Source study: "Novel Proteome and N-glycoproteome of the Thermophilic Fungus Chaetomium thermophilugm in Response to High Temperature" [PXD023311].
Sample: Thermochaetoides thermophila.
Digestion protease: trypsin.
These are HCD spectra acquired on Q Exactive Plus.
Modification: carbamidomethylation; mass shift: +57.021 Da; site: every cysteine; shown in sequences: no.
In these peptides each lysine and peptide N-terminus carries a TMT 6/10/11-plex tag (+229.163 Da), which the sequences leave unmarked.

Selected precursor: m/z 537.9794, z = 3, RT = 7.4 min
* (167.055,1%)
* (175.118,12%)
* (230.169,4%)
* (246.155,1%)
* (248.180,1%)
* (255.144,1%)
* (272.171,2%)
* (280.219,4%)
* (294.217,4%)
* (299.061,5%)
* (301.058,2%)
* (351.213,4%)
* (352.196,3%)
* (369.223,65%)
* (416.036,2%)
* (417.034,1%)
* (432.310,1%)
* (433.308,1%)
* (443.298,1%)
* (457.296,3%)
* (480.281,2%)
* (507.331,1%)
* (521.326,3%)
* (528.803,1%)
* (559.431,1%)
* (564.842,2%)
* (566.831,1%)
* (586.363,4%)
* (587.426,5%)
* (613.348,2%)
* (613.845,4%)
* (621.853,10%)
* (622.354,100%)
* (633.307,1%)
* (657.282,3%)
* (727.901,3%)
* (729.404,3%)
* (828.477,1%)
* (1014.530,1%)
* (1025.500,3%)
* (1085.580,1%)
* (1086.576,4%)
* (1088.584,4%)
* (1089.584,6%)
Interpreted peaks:
mz,ion
175.118,y_1 +R
272.171,y_2 +P
369.223,y_3 +P
1025.500,y_9
587.426,b_1 +K
294.217,b_1(2+)
457.296,b_4(2+) +PTQ
521.326,b_5(2+) +Q
564.842,b_6(2+) +S
622.354,b_7(2+) +D
255.144,y_2-NH3
351.213,y_3-H2O
352.196,y_3-NH3
613.348,b_7-H2O(2+)
613.845,b_7-NH3(2+)
559.431,a_1
657.282,internal PTQQSD
230.169,intact tag
Peptide matches: {"KPTQQSDPPR": "99%"}
Precursor error: +1.1 ppm
Backbone bonds with an ion: 7 of 9
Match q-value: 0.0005
Organism: Chaetomium thermophilum